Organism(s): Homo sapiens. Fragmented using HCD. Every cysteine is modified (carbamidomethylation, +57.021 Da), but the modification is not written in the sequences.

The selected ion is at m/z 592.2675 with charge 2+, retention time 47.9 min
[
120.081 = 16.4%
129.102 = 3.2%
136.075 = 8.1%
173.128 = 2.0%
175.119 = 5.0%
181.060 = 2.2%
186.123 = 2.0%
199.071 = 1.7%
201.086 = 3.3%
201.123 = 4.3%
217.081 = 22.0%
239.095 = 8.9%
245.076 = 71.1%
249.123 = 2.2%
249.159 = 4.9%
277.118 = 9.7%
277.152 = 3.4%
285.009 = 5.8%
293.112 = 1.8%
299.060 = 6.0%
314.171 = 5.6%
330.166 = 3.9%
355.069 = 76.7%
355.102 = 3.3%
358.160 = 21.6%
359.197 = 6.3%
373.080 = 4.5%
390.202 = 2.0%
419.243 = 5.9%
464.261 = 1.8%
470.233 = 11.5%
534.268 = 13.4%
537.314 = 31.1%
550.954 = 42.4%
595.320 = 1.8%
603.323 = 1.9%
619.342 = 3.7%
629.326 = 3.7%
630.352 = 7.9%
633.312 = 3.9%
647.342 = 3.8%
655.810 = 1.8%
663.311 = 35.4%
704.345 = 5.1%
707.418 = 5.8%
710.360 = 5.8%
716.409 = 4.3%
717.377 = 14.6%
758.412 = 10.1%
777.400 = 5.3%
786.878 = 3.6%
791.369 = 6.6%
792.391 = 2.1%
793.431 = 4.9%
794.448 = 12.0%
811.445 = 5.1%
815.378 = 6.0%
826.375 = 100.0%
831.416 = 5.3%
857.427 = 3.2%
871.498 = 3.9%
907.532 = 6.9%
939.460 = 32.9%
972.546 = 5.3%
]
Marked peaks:
* 175.119 = y1+
* 419.243 = y3+
* 534.268 = y4+
* 663.311 = y5+
* 826.375 = y6+
* 939.460 = y7+
* 470.233 = y7++
* 245.076 = b2+
* 358.160 = b3+
* 217.081 = a2+
* 330.166 = a3+
* 249.159 = int. IY-CO
* 277.152 = int. IY
* 293.112 = int. YE
* 136.075 = immonium Y
Putative IDs:
* DEIYEDLMR (99%)
Elemental formula: C50H78N12O19S
Explained intensity: 47%
Bonds covered: 6 of 8
Protein: Proto-oncogene vav (VAV1, P15498)
Position in protein: 171-179
Taxon: Homo sapiens
Order taken from the database: D1-E2, L7-M8